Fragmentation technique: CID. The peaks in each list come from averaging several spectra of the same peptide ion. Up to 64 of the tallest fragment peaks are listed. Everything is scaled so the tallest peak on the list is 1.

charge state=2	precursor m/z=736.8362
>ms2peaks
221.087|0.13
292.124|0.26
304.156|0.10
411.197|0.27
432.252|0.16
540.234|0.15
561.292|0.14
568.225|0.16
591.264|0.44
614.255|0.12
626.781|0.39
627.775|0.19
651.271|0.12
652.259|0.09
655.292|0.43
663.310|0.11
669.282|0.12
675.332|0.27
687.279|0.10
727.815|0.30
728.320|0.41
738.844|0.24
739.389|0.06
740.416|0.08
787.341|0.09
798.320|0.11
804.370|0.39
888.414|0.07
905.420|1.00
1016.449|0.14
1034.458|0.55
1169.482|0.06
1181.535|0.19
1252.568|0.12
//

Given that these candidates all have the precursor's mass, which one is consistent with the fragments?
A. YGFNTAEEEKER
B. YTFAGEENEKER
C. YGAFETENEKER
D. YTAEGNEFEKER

Answer: C

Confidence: very strong
Fragment annotation: y7 = 905.420, y8 = 1034.458, y9²⁺ = 591.264, y11²⁺ = 655.292, precursor-NH3²⁺ = 728.320, y10²⁺ = 626.781, y6 = 804.370, precursor-H2O²⁺ = 727.815, y5 = 675.332, b3 = 292.124, y9 = 1181.535, y3 = 432.252, b5 = 568.225, a5 = 540.234, y4 = 561.292, y8-H2O = 1016.449, b2 = 221.087, b6 = 669.282, b6-H2O = 651.271, y10 = 1252.568, b7 = 798.320, y2 = 304.156, y6-NH3 = 787.341, b10 = 1169.482